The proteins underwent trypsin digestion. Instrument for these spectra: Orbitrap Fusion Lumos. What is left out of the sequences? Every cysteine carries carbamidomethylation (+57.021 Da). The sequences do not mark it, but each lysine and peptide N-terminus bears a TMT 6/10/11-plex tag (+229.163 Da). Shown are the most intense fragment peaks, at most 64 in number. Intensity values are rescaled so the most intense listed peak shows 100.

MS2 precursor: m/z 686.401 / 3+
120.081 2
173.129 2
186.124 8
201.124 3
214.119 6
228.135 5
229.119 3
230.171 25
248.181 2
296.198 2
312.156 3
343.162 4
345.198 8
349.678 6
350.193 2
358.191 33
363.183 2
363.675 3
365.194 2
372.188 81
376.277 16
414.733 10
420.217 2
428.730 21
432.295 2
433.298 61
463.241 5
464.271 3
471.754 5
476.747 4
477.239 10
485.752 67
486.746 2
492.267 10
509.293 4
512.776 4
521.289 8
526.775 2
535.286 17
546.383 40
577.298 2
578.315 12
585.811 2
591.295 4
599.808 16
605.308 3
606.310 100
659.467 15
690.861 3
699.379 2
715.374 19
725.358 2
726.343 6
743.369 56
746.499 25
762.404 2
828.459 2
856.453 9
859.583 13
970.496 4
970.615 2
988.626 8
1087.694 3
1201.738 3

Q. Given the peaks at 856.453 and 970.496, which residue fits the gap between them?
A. Observed 114.043, residue mass 114.043, matched to asparagine (N).

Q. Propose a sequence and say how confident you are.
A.
* DFNHINVELSLLGK (99%)

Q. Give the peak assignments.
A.
imm F 120.081
int. LS-CO 173.129
int. NV-CO 186.124
int. LS 201.124
int. NV 214.119
int. IN 228.135
int. VE 229.119
cleaved tag 230.171
int. NVE 343.162
b1 345.198
b4-H2O++ 363.183
b4-NH3++ 363.675
int. NHI 365.194
b4++ 372.188
y1 376.277
b5-NH3++ 420.217
b5++ 428.730
y2 433.298
a2 464.271
b6-H2O++ 476.747
b6-NH3++ 477.239
b6++ 485.752
b2 492.267
b7-NH3++ 526.775
b7++ 535.286
y3 546.383
a3 578.315
b8-NH3++ 591.295
b8++ 599.808
b3 606.310
y4 659.467
b10-H2O++ 690.861
a4 715.374
b4-H2O 725.358
b4-NH3 726.343
b4 743.369
y5 746.499
a5 828.459
b5 856.453
y6 859.583
b6 970.496
y7-H2O 970.615
y7 988.626
y8 1087.694
y9 1201.738